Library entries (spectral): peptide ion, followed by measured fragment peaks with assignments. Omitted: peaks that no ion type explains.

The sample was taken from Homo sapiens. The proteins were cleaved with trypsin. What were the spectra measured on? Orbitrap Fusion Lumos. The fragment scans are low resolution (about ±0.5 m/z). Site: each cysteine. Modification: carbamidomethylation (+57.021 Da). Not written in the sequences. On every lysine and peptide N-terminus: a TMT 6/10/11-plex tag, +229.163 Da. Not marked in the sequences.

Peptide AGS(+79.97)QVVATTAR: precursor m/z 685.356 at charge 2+
676.47 / 100 precursor-H2O 2+;
654.45 / 70 b5-H3PO4;
427.26 / 67 b3-H3PO4;
845.55 / 61 y8;
618.41 / 55 y6;
971.50 / 43 y10-H3PO4;
519.32 / 42 y5;
824.53 / 39 b7-H3PO4;
430.20 / 38 y4-H2O;
753.54 / 37 b6-H3PO4;
914.47 / 31 y9-H3PO4;
555.29 / 29 b4-H3PO4;
851.54 / 22 b6;
358.27 / 21 b2;
448.22 / 20 y4;
752.39 / 20 b5;
1097.58 / 20 b10-H3PO4;
301.24 / 19 b1;
925.57 / 18 b8-H3PO4;
717.50 / 14 y7;
273.22 / 14 a1;
1026.60 / 13 b9-H3PO4;
922.56 / 10 b7;
347.13 / 9 y3;
724.37 / 6 a5;
994.61 / 5 y9-H2O;
502.34 / 5 y5-NH3;
246.34 / 5 y2;
229.24 / 5 y2-NH3;
846.51 / 4 y8 isotope
Probability: 0.99